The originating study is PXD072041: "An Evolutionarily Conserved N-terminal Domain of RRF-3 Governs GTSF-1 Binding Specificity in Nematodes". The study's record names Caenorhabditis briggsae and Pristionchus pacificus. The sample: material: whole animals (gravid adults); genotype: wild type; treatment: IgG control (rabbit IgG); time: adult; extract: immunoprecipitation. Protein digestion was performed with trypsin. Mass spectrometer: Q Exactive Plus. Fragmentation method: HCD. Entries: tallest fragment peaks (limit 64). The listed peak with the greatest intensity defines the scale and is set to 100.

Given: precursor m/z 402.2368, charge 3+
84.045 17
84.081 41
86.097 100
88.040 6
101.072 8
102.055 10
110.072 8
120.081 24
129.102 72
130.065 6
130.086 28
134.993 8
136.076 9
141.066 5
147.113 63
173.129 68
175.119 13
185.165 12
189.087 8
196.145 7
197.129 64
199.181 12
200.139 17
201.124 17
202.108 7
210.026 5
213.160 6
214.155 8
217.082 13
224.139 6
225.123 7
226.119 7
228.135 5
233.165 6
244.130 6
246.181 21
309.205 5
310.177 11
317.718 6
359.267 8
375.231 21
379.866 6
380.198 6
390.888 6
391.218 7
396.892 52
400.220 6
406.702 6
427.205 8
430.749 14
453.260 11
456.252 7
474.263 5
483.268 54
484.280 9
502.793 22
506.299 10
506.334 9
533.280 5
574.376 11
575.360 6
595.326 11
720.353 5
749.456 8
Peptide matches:
1) SIVGDKVPVYK (high)
Modifications: none | Molecular formula: C56H93N13O16 | Backbone bonds with an ion: 5 of 10 | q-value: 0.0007 | Protein: Beta-lactamase-like protein 2 homolog (WBGene00089608, A0A2A6BFT7) | Residues: 620-630 | Organism: Pristionchus pacificus | Observed mass: 1203.689 Da
Peak identities: [(86.097, "L/I immonium"), (129.102, "y1-H2O"), (173.129, "a2"), (147.113, "y1"), (84.081, "K-NH3 immonium"), (130.086, "y1-NH3"), (502.793, "y9^2+"), (201.124, "b2"), (310.177, "y2"), (453.260, "y8^2+"), (506.299, "y4"), (136.076, "Y immonium"), (400.220, "int(VGDK)"), (88.040, "D immonium")]